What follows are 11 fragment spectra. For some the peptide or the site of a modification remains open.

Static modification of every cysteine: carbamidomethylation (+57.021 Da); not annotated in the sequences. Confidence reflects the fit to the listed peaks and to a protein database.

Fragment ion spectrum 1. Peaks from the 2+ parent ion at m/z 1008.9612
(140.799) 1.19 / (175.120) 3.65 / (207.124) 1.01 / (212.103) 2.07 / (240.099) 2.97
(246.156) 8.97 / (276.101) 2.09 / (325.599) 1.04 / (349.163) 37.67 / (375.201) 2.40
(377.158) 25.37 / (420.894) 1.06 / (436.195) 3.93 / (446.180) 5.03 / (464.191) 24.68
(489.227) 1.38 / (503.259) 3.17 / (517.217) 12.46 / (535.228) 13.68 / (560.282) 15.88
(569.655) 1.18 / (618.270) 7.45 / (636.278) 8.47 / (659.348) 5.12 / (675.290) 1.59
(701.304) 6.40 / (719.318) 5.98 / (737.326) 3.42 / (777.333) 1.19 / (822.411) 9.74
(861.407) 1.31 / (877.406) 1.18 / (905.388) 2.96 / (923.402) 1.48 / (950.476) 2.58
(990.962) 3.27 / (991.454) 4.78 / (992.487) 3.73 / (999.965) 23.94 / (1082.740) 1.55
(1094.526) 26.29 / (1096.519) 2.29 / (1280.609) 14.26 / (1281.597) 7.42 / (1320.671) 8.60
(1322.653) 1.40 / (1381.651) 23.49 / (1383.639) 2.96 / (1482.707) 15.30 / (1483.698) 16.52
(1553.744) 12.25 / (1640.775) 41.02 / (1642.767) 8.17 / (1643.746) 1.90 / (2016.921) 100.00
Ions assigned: no assignments
Putative peptide: none found

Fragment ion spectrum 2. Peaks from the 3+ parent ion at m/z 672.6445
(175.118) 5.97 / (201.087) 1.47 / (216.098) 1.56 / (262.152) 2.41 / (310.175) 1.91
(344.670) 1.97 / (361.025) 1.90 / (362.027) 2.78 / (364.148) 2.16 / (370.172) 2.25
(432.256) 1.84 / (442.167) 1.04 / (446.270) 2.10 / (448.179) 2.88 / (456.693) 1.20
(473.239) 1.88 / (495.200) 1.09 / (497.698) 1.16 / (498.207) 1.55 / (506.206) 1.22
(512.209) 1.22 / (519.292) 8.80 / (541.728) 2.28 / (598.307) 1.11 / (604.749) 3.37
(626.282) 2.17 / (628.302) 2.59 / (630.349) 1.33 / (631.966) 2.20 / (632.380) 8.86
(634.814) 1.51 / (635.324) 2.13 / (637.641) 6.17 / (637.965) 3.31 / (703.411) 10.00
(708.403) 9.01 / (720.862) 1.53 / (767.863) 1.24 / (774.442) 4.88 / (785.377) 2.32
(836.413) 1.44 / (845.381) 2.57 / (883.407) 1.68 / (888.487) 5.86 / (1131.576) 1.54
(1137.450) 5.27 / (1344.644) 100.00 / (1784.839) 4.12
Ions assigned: no assignments
Putative peptide: unidentified

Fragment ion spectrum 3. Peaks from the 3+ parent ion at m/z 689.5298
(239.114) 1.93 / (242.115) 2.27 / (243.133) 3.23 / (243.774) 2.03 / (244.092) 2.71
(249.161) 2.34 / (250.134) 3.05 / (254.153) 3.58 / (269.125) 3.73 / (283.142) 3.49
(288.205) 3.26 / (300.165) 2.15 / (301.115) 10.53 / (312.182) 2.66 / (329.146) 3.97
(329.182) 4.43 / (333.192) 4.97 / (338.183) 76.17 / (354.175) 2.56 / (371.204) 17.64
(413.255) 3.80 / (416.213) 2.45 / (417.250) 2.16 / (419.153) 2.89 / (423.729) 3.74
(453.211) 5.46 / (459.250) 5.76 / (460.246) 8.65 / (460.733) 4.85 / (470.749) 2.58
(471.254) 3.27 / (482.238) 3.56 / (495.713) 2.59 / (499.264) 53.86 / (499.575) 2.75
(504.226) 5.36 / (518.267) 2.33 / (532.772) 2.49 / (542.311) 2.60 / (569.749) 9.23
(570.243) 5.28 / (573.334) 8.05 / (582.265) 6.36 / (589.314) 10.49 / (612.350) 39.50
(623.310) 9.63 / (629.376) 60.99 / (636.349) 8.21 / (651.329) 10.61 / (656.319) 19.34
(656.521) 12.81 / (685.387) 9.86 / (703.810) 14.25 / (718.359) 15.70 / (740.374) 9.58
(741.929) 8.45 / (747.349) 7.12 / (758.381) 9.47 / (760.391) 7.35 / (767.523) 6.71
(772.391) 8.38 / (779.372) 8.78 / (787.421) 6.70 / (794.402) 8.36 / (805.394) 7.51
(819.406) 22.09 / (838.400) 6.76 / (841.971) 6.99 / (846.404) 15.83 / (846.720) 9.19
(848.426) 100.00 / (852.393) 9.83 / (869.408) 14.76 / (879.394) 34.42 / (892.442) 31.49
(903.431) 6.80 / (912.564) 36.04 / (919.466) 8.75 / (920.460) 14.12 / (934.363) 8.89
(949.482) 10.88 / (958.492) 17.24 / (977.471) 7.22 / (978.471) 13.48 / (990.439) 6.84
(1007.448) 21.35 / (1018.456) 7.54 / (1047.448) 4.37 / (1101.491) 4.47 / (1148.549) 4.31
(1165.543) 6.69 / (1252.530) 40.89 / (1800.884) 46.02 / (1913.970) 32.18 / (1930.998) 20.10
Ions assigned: no assignments
Putative peptide: not identified

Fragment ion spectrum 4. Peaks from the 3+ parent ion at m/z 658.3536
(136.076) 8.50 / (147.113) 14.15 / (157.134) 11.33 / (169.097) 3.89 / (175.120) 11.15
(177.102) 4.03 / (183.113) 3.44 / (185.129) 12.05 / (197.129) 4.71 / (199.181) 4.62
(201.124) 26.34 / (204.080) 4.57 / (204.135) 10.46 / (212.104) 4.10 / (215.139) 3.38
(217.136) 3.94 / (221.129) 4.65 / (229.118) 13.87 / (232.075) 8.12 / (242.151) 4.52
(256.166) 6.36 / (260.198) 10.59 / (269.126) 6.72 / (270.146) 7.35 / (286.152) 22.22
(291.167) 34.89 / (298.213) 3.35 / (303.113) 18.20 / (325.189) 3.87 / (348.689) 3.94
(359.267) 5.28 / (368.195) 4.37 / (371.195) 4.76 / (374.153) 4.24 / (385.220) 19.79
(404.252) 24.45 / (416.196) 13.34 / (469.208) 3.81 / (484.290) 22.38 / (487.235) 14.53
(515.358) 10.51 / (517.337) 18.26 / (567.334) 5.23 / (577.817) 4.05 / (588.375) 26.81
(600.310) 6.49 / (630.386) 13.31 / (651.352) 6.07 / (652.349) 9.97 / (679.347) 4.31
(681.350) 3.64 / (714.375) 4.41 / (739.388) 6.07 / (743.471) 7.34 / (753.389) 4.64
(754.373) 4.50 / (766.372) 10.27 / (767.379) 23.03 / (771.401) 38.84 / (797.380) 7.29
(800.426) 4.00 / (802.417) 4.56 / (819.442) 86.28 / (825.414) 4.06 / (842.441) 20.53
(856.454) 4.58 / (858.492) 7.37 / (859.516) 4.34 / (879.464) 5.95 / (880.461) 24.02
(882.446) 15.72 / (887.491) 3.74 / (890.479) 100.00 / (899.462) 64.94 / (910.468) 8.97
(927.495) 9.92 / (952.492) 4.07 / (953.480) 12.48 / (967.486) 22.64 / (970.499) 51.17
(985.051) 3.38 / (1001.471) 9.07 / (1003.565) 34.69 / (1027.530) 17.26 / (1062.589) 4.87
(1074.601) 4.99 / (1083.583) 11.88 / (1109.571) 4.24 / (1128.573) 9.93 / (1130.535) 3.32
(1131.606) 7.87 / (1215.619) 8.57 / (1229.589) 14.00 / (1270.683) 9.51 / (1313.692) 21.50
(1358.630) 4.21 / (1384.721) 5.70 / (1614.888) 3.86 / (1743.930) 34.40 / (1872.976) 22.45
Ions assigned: no assignments
Putative peptide: unassigned

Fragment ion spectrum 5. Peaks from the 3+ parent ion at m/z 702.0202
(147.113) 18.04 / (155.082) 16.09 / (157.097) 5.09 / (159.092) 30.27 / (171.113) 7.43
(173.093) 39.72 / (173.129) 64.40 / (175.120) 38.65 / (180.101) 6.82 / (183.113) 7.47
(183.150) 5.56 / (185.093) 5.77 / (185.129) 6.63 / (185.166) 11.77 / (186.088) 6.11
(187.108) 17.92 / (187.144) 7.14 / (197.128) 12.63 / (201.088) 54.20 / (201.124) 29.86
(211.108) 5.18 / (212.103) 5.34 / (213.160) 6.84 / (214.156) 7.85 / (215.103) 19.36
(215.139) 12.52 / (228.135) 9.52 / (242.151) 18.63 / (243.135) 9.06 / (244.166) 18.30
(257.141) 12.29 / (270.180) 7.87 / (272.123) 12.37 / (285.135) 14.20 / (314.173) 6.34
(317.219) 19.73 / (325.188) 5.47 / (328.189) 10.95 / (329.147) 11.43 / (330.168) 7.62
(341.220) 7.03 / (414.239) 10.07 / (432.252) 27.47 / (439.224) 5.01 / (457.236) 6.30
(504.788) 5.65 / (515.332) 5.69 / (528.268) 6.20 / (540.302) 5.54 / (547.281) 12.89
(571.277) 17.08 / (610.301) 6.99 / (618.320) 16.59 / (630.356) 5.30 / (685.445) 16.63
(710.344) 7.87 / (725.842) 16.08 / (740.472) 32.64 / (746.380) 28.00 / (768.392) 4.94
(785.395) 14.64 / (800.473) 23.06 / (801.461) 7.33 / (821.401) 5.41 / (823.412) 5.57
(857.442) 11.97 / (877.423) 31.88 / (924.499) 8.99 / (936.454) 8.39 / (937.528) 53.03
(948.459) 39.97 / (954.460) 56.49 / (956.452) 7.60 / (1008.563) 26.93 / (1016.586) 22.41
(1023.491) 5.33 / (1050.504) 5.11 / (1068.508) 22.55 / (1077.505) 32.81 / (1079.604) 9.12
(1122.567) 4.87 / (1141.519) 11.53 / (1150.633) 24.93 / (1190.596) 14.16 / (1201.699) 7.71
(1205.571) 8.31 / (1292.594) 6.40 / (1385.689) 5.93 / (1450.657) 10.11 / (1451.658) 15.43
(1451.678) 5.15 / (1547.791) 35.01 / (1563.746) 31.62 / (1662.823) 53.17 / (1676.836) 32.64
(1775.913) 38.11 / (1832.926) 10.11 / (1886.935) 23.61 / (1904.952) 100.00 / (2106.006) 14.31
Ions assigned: no assignments
Putative peptide: not identified

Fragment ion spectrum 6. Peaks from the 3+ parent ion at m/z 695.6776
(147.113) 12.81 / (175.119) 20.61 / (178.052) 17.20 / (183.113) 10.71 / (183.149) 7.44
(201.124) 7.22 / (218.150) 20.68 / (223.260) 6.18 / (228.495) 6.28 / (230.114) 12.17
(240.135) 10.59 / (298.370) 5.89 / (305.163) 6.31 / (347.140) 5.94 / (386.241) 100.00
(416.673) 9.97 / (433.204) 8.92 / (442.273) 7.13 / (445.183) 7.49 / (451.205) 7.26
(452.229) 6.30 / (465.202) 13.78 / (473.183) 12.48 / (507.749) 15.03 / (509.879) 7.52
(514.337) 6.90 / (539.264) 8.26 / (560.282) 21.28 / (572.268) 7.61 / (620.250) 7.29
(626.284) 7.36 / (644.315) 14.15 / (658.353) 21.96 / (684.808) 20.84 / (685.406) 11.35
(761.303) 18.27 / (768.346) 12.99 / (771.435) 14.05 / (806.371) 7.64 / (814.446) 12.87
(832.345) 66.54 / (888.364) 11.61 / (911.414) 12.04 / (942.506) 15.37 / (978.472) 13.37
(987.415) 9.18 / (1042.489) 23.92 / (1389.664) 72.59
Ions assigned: no assignments
Putative peptide: no reliable match

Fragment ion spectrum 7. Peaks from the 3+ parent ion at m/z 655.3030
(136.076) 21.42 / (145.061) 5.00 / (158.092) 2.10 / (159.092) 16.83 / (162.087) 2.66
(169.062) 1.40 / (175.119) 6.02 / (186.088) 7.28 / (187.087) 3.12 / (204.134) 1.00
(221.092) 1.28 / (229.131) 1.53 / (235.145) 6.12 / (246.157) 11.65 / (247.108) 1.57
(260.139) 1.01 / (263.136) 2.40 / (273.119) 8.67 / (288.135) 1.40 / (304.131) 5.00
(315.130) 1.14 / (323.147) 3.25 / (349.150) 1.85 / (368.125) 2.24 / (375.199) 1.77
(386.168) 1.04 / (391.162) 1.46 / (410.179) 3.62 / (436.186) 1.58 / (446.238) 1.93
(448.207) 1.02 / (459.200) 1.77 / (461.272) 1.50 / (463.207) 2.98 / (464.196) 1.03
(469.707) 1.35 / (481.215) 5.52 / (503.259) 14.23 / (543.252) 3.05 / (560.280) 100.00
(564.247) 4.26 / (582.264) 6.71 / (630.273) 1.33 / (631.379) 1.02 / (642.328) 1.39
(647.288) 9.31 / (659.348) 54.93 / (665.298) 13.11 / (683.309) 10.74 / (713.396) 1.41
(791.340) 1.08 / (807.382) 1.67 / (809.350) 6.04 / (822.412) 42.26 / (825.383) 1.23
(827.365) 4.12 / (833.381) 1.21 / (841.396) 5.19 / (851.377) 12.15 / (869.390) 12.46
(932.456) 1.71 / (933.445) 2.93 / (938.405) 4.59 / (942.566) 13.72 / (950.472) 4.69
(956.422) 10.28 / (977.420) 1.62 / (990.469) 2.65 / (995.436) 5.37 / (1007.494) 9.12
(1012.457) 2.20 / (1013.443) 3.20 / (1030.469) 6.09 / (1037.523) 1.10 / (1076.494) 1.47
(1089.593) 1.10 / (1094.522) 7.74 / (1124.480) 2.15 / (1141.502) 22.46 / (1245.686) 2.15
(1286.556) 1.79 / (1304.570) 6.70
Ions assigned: no assignments
Putative peptide: unidentified

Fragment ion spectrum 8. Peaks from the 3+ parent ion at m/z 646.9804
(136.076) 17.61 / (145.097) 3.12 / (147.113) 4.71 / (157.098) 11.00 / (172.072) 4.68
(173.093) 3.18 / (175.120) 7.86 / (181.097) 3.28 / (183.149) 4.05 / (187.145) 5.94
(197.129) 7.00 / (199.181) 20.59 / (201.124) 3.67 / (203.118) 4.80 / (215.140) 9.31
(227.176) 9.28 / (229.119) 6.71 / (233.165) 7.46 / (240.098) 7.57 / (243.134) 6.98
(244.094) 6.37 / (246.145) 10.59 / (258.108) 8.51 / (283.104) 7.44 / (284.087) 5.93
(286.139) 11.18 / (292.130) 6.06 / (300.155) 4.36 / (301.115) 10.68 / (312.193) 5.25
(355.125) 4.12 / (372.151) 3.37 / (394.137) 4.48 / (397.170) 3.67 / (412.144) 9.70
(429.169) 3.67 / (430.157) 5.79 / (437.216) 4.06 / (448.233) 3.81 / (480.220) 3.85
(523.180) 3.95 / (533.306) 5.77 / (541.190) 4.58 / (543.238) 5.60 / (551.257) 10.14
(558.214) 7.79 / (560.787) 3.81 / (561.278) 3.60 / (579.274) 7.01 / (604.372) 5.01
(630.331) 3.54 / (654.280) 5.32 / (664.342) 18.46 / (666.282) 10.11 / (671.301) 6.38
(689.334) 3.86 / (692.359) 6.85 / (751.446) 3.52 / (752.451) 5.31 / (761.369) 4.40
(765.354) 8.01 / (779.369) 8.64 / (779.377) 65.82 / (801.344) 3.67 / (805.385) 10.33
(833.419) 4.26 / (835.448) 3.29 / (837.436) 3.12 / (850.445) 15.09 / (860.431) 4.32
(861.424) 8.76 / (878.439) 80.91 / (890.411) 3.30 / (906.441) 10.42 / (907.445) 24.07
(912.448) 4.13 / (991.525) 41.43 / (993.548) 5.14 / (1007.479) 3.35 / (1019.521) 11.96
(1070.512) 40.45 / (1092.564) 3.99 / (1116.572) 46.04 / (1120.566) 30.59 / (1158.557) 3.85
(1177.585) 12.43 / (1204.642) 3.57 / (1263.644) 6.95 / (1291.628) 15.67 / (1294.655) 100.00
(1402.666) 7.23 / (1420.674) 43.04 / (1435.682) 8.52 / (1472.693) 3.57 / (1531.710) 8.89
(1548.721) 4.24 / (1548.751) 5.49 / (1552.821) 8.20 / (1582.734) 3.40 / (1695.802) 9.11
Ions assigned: no assignments
Putative peptide: unidentified

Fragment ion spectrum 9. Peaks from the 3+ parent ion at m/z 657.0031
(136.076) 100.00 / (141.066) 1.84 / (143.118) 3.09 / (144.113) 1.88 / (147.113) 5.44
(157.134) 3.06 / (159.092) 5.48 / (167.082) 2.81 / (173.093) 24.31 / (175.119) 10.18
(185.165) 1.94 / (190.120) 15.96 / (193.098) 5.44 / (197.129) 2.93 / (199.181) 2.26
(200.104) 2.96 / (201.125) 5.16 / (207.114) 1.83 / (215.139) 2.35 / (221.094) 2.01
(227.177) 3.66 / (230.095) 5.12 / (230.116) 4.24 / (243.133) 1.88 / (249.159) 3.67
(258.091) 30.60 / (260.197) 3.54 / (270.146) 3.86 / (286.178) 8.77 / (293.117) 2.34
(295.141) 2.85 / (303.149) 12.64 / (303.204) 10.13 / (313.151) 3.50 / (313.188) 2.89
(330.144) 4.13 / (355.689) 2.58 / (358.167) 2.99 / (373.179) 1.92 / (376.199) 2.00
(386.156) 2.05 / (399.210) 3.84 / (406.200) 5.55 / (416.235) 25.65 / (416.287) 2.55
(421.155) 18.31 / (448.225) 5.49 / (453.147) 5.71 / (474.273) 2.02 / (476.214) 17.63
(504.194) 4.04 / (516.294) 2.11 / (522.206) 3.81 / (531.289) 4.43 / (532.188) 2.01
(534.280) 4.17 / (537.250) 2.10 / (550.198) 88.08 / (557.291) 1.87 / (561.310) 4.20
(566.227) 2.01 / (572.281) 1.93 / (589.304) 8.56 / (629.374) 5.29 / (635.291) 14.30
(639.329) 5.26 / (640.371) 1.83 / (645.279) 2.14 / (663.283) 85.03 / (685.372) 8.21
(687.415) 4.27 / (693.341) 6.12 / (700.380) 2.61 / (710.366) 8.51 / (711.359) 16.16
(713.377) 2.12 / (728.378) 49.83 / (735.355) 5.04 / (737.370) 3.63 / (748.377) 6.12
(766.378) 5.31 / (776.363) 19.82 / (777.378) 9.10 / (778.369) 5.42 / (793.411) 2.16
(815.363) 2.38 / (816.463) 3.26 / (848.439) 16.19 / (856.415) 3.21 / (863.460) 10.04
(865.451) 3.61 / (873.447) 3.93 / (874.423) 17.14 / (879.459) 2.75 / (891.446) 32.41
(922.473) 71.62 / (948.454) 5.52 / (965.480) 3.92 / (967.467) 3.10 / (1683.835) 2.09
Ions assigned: no assignments
Putative peptide: no confident match

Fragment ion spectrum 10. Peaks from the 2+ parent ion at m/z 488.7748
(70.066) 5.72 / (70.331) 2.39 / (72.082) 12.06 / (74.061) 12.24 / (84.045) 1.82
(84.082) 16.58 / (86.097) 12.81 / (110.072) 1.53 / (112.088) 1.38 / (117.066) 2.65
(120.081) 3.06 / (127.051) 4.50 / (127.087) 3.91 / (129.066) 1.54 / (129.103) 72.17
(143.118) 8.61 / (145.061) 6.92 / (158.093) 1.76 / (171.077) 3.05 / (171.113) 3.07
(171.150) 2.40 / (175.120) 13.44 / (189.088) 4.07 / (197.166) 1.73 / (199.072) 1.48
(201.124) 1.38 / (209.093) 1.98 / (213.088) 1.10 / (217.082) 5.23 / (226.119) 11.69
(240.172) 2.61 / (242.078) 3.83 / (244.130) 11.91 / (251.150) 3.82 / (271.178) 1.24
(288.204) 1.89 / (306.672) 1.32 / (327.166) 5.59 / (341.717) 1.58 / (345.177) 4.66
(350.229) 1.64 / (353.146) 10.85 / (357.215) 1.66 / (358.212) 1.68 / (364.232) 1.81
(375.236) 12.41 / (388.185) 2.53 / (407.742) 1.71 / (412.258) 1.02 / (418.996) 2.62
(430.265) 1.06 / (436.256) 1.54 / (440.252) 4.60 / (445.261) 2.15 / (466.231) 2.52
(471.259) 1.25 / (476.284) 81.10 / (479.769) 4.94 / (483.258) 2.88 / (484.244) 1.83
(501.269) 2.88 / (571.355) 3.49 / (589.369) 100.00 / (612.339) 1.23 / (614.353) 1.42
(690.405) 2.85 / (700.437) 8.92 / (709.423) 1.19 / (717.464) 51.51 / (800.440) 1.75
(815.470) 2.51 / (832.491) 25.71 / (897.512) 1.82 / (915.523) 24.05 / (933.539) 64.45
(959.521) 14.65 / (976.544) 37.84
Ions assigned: no assignments
Putative peptide: none found

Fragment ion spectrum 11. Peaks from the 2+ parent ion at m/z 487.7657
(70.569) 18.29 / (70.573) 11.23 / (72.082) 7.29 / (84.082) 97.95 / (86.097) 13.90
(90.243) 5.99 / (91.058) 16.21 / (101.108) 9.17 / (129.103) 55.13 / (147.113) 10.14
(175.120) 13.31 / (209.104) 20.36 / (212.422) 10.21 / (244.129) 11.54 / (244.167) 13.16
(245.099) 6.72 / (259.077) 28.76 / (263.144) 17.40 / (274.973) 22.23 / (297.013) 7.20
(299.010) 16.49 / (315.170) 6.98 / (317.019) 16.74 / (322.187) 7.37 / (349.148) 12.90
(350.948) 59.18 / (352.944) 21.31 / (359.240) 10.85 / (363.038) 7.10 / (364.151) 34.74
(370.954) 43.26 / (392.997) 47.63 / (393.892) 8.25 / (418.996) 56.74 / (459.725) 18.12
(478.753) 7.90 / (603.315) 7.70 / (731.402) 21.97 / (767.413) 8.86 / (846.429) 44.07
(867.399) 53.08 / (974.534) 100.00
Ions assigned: y1 (175.120); y3 (359.240); y5 (603.315); y6 (731.402); y7 (846.429); b2 (244.129); a1 (101.108); prec-H2O(2+) (478.753); K-NH3 immonium (84.082); L/I immonium (86.097)
Putative peptide: KDKEDLAR, 90%
Matched intensity: 24%

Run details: organism=Enterobacter cloacae. Proteins were digested with trypsin. Data were collected on Q Exactive Plus. The peak lists were processed by MaxQuant, which moves fragments of known charge to their 1+ m/z.